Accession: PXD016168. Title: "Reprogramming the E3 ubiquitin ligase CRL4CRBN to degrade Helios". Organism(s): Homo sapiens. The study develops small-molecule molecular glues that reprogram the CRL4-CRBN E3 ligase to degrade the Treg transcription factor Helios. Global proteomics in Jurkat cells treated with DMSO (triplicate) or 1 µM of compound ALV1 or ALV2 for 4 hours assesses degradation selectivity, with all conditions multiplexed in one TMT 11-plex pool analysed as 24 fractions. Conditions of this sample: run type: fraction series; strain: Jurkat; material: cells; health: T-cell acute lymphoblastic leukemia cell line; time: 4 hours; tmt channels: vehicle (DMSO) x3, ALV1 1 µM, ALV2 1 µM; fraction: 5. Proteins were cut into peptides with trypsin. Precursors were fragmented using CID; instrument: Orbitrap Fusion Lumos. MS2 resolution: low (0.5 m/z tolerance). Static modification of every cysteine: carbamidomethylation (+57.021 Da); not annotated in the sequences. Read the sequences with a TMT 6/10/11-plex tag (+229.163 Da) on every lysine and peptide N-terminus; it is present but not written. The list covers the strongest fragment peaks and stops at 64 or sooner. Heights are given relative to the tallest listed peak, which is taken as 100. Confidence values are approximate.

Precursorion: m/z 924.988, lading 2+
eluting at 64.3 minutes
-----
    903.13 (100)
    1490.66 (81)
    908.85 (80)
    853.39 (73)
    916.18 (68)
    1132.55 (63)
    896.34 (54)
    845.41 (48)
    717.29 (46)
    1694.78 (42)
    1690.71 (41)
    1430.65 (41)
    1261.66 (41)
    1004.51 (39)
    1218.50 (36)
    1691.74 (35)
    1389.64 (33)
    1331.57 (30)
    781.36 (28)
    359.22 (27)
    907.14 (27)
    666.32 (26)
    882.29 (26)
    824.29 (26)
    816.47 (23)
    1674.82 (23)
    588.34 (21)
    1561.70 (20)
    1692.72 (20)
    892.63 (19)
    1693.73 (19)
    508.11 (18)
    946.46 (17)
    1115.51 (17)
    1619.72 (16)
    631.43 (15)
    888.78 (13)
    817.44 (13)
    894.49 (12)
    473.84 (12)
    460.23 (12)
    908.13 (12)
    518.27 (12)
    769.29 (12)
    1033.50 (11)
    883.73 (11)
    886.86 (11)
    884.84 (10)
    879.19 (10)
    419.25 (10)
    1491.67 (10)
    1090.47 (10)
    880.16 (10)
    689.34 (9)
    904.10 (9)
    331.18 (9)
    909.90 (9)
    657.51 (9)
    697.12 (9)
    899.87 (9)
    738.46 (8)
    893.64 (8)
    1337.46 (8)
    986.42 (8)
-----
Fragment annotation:
- 331.18: a1
- 359.22: b1
- 419.25: y3
- 460.23: b2
- 518.27: y4
- 588.34: b3
- 631.43: y5 or y11 2+
- 689.34: a4
- 717.29: b4
- 816.47: y7
- 817.44: y7 isotope
- 845.41: b5
- 916.18: prec-H2O 2+
- 946.46: b6
- 986.42: y9-H2O
- 1004.51: y9
- 1033.50: b7
- 1090.47: b8
- 1115.51: y10-NH3
- 1132.55: y10
- 1218.50: b9
- 1261.66: y11
- 1331.57: b10
- 1389.64: y12
- 1430.65: b11
- 1490.66: y13
- 1491.67: y13 isotope
- 1561.70: b12
- 1674.82: b13
Best candidate: ETQEQTSGQLVMLR 99%
Molecular formula: C74[13C]4H134N21[15N]O27S; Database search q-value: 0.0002; Taxon: Homo sapiens; Neutral mass: 1847.961 Da; Order not shown by the fragments: none